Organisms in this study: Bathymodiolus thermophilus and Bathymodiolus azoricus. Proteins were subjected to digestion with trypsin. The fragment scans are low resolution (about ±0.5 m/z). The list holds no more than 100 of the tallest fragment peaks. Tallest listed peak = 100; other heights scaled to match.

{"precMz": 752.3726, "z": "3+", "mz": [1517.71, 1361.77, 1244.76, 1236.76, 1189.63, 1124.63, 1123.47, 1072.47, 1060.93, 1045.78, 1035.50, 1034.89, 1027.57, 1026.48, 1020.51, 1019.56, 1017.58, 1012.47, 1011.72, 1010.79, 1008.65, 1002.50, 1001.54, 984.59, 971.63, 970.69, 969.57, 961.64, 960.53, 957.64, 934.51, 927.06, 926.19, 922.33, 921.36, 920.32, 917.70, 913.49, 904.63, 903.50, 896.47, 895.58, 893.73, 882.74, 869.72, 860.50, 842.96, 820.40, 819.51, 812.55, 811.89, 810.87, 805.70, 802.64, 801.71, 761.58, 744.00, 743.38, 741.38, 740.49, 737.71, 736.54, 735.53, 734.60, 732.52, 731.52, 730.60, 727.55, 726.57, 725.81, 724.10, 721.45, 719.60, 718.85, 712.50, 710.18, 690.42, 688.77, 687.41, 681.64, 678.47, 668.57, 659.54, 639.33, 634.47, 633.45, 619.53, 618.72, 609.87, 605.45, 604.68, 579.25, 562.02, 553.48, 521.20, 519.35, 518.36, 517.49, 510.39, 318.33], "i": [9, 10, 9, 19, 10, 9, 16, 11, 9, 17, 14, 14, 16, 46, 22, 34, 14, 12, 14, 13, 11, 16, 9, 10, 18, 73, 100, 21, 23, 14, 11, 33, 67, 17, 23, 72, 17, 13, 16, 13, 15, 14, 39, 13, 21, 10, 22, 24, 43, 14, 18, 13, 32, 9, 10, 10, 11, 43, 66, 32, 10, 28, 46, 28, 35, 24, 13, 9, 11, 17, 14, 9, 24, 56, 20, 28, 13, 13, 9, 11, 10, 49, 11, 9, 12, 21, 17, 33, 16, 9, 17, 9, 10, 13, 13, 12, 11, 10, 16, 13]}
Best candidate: KSSDVSLGDAYIVTADDISNGK [99%]
Modifications: none | Monoisotopic mass: 2254.0965 Da | Error: -0.2 ppm | Share of listed intensity explained: 38% | Cleavages seen: 12 of 21 | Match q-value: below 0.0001 | Stretches of unproven order: K1-V5, S6-G8, D9-A10, A15-D16, G21-K22
Ions assigned:
y3 318.33
b5 517.49
y5 518.36
b12(2+) 618.72
y6 633.45
b13(2+) 668.57
b14(2+) 718.85
y14(2+) 741.38
b16(2+) 811.89
y8 819.51
y8 13C 820.40
b17(2+) 869.72
y9 920.32
y9 13C 921.36
b18(2+) 926.19
b10 960.53
b19(2+) 969.57
y10-H2O 1001.54
y10-NH3 1002.50
y10 1019.56
b20(2+) 1026.48
b11 1123.47
b11 13C 1124.63
b12 1236.76